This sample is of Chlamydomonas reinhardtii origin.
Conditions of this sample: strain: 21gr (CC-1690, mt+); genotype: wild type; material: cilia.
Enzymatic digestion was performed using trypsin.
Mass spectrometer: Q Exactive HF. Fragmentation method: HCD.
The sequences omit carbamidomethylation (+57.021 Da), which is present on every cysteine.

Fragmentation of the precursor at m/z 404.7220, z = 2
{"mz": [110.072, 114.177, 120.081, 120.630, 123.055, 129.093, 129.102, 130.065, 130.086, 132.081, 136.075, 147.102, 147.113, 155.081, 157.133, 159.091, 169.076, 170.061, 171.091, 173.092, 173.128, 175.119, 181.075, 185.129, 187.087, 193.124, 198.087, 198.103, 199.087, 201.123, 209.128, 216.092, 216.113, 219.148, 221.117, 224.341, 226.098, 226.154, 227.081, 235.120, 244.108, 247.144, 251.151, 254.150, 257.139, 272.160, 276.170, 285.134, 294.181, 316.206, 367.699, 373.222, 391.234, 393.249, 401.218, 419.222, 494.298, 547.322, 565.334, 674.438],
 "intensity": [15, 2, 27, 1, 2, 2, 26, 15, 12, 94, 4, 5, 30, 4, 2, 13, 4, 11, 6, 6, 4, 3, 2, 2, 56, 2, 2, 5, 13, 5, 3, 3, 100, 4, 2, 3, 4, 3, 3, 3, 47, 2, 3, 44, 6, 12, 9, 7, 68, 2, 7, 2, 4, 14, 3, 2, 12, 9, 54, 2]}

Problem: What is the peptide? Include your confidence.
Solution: GWATVFK [confident]

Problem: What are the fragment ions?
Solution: a2 216.11; y2 294.18; y5 565.33; b2 244.11; internal-ATV-H2O 254.15; y1 147.11; Imm-F 120.08; y1-H2O 129.10; y3 393.25; Imm-W 159.09; internal-ATV 272.16; y1-NH3 130.09; y4 494.30; y5-H2O 547.32; y2-H2O 276.17; y6-NH3++ 367.70; internal-AT 173.09; internal-TV 201.12; internal-VF-CO 219.15; internal-TV-CO 173.13; internal-AT-H2O 155.08; b2-H2O 226.10; internal-VF 247.14

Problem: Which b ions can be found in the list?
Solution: b2.

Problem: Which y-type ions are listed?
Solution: y1, y2, y3, y4 and y5.

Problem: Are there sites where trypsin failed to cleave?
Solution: Count: 0.